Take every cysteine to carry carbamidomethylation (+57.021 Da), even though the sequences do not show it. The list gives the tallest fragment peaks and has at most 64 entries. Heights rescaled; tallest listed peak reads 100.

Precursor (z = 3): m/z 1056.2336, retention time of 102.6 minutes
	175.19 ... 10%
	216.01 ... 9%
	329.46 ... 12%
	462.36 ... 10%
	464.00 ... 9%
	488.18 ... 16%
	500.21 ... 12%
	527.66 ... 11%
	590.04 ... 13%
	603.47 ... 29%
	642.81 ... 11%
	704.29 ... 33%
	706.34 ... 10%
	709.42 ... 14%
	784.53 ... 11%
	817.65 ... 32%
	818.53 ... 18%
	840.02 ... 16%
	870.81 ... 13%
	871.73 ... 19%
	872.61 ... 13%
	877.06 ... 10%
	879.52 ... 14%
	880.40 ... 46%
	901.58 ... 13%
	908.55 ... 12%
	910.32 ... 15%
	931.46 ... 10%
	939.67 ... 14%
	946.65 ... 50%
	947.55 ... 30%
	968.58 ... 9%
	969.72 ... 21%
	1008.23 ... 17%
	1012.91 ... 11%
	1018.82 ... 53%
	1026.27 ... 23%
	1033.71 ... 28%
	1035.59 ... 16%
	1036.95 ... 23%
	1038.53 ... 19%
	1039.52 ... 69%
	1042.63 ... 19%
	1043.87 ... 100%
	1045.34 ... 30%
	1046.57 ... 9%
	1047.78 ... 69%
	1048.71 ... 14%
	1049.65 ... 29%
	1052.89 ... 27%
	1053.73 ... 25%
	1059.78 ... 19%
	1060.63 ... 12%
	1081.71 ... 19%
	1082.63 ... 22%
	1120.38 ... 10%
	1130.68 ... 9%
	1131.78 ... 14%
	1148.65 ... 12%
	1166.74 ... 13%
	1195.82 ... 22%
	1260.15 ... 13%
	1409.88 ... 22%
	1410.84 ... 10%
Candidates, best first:
* KLGVNLDDLLISQPDTGEQALEITDTLVR, probability 90%
Cleavages seen: 9 of 28 | From protein: Protein RecA (recA, A0A1S1P431) | Protein positions: 122-150 | Taxon: Methylorubrum extorquens
Ions assigned: 1043.87 (y19^2) | 1018.82 (b19^2) | 946.65 (y8) | 817.65 (y7) | 947.55 (y8 13C) | 603.47 (y5) | 1409.88 (b13) | 1059.78 (y9) | 1081.71 (b10) | 818.53 (y7 13C) | 879.52 (y16^2) | 1166.74 (b22-18^2 or a11) | 1060.63 (y9 13C) | 175.19 (y1) | 1410.84 (b13 13C) | 1130.68 (y10) | 968.58 (b9)

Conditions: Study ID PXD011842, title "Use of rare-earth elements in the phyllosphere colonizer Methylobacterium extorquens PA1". The specimen is from Methylorubrum extorquens PA1. Conditions of this sample: strain: PA1; material: bacterial cells; setting: in planta (Arabidopsis thaliana phyllosphere). The enzyme used for digestion was trypsin. The instrument was Orbitrap Fusion, and the fragmentation method was HCD. Fragment masses are of low resolution, good to about 0.5 m/z.